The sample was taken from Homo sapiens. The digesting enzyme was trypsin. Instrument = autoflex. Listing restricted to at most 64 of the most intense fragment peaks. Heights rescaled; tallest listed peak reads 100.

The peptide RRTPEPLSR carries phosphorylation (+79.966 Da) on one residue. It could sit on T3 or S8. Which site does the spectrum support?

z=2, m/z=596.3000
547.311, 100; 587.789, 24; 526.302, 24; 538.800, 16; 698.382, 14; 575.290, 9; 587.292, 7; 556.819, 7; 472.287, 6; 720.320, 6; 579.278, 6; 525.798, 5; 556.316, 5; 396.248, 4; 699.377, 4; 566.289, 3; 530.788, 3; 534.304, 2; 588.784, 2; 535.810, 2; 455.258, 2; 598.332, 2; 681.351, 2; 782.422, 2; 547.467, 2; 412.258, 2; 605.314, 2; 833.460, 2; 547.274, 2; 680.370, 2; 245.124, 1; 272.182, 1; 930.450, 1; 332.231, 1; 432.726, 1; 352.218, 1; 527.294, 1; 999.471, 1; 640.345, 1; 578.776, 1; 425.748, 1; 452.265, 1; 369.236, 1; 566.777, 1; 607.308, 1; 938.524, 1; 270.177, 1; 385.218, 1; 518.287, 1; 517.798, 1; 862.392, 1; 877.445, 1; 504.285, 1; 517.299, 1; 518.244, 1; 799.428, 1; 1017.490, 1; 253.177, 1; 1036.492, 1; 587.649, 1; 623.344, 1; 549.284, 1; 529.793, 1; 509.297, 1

T3 is the site: RRT(+79.97)PEPLSR. It is T3, and not S8, that fits y4+ at 472.287, y6+ at 698.382 and b5+ at 720.320.

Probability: 0.99
Ion assignments: 547.311 precursor-H3PO4++; 587.789 precursor-NH3++; 698.382 y6+; 587.292 precursor-H2O++; 472.287 y4+; 720.320 b5+; 396.248 b3-H3PO4+; 455.258 y4-NH3+; 681.351 y6-NH3+; 680.370 y6-H2O+; 245.124 y2-NH3+; 930.450 b7+; 999.471 b8-H2O+; 518.244 y8++; 1017.490 b8+